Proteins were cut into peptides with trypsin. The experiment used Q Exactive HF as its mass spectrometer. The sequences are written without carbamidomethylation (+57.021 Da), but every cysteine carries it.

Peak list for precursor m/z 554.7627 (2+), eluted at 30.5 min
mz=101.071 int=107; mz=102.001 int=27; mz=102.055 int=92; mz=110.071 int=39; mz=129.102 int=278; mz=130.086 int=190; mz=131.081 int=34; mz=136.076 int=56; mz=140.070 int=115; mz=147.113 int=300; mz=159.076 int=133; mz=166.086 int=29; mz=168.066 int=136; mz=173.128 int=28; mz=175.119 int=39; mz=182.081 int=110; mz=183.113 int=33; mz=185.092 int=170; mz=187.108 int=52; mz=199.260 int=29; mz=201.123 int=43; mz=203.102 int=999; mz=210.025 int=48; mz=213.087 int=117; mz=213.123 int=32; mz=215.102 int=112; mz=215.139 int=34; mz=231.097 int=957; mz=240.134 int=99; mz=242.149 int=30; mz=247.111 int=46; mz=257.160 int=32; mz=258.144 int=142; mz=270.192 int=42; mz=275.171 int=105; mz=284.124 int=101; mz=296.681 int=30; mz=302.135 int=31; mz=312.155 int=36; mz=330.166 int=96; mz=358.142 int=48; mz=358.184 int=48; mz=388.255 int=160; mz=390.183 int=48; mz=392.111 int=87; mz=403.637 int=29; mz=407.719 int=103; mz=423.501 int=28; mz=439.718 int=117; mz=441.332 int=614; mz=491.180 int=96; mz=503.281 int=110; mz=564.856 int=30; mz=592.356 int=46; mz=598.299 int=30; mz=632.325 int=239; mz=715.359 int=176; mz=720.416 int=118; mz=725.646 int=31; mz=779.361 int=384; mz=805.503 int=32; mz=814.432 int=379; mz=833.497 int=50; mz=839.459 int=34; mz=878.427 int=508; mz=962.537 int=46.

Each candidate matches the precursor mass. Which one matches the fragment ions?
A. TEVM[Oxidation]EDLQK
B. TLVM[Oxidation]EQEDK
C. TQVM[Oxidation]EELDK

The answer is A, TEVM[Oxidation]EDLQK. Count the b and y ions that match: 11 for A, 2 for B and 1 for C.

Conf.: confident
Assignments: {"101.071": "immonium Q", "102.055": "immonium E", "129.102": "y1-H2O", "130.086": "y1-NH3", "147.113": "y1", "203.102": "a2", "213.087": "b2-H2O", "231.097": "b2", "242.149": "int LQ", "247.111": "int VM[Oxidation]", "257.160": "y2-H2O", "258.144": "y2-NH3", "275.171": "y2", "312.155": "b3-H2O", "330.166": "b3", "358.184": "y6-CH4SO++", "388.255": "y3", "390.183": "y6++", "392.111": "int M[Oxidation]ED", "407.719": "y7-CH4SO++", "439.718": "y7++", "491.180": "int VM[Oxidation]ED", "503.281": "y4", "632.325": "y5", "715.359": "y6-CH4SO", "779.361": "y6", "814.432": "y7-CH4SO", "878.427": "y7"}
Another precursor seems to contribute: RLPPQQIEK (2+, m/z 554.83): b2 270.192, b5 592.356, b6 720.416, b7 833.497, y7 839.459, b8 962.537